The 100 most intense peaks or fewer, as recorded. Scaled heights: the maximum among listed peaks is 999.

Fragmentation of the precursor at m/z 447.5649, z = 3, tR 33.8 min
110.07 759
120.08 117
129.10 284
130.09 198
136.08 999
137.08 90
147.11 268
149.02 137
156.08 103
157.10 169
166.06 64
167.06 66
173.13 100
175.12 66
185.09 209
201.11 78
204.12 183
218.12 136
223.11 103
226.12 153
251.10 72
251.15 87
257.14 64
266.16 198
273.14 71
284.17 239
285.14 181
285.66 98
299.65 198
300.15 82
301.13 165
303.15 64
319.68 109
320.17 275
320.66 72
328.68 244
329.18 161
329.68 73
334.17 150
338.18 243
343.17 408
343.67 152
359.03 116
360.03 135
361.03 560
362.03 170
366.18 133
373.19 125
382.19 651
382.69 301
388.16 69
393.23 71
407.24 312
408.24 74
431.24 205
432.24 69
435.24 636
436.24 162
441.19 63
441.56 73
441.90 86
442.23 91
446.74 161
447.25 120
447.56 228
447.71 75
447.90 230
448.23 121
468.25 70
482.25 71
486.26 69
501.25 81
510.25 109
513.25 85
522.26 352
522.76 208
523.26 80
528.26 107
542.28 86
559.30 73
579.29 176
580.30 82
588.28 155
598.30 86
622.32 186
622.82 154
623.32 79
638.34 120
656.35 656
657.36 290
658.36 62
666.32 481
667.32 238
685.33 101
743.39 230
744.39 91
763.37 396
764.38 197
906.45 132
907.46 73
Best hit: PSIHYSPQFHK, probability 0.99
Formula: C63H89N17O16
Calculated monoisotopic mass: 1339.6673 Da
Matched intensity: 67%
Source protein: Protein YIPF2 (YIPF2, Q9BWQ6)
Species: Homo sapiens
Matched peaks: 136.08 [imm Y] | 110.07 [imm H] | 656.35 [y(5)] | 435.24 [b(4)] | 343.17 [b(6)++] | 522.26 [y(8)++] | 407.24 [a(4)] | 657.36 [y(5) M+1] | 129.10 [y(1)-H2O] | 320.17 [int SIH-H2O] | 147.11 [y(1)] | 328.68 [y(5)++] | 338.18 [int SIH] | 284.17 [y(2)] | 447.90 [p+++ M+1] | 743.39 [y(6)] | 447.56 [p+++] | 185.09 [b(2)] | 522.76 [y(8)++ M+1] | 431.24 [y(3)] | 266.16 [y(2)-H2O] | 299.65 [b(5)++] | 130.09 [y(1)-NH3] | 622.32 [y(10)++] | 285.14 [int FH] | 157.10 [a(2)] | 301.13 [int HY] | 436.24 [b(4) M+1] | 329.18 [y(5)++ M+1] | 622.82 [y(10)++ M+1] | 226.12 [int PQ] | 343.67 [b(6)++ M+1] | 334.17 [b(6)-H2O++] | 218.12 [b(4)++] | 906.45 [y(7)] | 373.19 [int PQF] | 448.23 [p+++ M+2] | 120.08 [imm F] | 510.25 [int PQFH] | 223.11 [int YS-CO] | 685.33 [b(6)] | 442.23 [p-H2O+++ M+2] | 744.39 [y(6) M+1] | 137.08 [imm Y M+1] | 251.15 [int IH] | 542.28 [y(4)-NH3] | 441.90 [p-H2O+++ M+1] | 598.30 [b(5)] | 513.25 [y(8)-H2O++] | 300.15 [b(5)++ M+1] | 501.25 [int SIHY] | 523.26 [y(8)++ M+2] | 623.32 [y(10)++ M+2] | 907.46 [y(7) M+1] | 559.30 [y(4)] | 441.56 [p-H2O+++] | 251.10 [int YS] | 273.14 [int HY-CO] | 388.16 [int HYS] | 432.24 [y(3) M+1] | 257.14 [int FH-CO] | 658.36 [y(5) M+2]

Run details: Species of origin: Homo sapiens. Fragmentation type: HCD.